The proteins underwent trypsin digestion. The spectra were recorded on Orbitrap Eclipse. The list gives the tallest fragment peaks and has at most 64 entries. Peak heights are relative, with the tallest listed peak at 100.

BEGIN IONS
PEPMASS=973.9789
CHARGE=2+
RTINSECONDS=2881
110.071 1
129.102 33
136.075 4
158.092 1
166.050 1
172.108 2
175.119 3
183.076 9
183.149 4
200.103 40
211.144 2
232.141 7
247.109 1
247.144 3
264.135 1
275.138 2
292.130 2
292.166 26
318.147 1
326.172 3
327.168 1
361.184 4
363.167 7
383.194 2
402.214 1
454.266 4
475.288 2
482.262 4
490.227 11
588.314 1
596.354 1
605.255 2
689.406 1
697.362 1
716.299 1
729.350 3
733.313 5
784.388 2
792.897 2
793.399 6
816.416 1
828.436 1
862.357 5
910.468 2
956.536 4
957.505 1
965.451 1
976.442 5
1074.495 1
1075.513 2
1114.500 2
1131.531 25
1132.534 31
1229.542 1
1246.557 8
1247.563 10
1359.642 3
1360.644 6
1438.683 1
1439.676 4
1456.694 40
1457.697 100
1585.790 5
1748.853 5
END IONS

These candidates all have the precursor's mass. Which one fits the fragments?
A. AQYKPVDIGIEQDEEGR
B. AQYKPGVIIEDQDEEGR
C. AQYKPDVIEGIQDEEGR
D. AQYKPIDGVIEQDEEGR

Answer D: AQYKPIDGVIEQDEEGR.

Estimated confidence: secure
Peak identities:
136.075,imm Y
158.092,y1-NH3
172.108,a2
175.119,y1
183.076,b2-NH3
183.149,internal PI-CO
200.103,b2
211.144,internal PI
232.141,y2
264.135,internal QY-CO
292.130,internal QY
292.166,internal YK
326.172,internal PID
361.184,y3
363.167,b3
383.194,internal PIDG
454.266,internal KPID
482.262,internal PIDGV
490.227,y4
588.314,b5
605.255,y5
733.313,y6
784.388,y14-NH3++
792.897,y14++
862.357,y7
1114.500,y10-NH3
1131.531,y10
1132.534,y10 isotope
1246.557,y11
1247.563,y11 isotope
1359.642,y12
1438.683,y13-H2O
1439.676,y13-NH3
1456.694,y13